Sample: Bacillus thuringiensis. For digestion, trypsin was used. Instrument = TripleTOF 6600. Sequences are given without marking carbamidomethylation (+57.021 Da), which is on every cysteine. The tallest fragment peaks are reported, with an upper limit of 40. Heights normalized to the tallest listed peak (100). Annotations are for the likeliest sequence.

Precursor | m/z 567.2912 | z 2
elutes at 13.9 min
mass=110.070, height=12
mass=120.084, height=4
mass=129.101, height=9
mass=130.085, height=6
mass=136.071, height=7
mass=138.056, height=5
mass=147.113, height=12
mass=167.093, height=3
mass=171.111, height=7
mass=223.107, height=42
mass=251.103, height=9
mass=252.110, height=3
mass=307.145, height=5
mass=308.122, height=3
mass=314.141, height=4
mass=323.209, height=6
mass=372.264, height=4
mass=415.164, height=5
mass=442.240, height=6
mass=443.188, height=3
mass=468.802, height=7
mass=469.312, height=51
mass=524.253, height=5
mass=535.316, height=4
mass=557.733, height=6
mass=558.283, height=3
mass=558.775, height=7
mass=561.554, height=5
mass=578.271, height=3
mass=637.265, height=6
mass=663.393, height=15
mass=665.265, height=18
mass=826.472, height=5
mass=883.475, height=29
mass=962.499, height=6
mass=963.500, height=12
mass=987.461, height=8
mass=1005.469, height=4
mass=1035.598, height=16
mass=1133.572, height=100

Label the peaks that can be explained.
y1 +K = 147.113; y3 +PK = 372.264; y4 +P = 469.312; y6 +GH = 663.393; y7 +Y = 826.472; y8 +G = 883.475; y8(2+) = 442.240; b2 +SY = 251.103; b3 +G = 308.122; b6 +YGH = 665.265; b9 +PPK = 987.461; y1-H2O = 129.101; y1-NH3 = 130.085; a2 = 223.107; parent-H2O(2+) = 558.283; parent-NH3(2+) = 558.775; parent = 1133.572; internal PPK = 323.209; imm(H) = 110.070

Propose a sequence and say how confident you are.
1) SYGYGHPPKK (firm, 99%)

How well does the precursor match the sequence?
Computed m/z 567.2905, giving +1.1 ppm error.

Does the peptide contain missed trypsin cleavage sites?
The peptide has 1, after K9.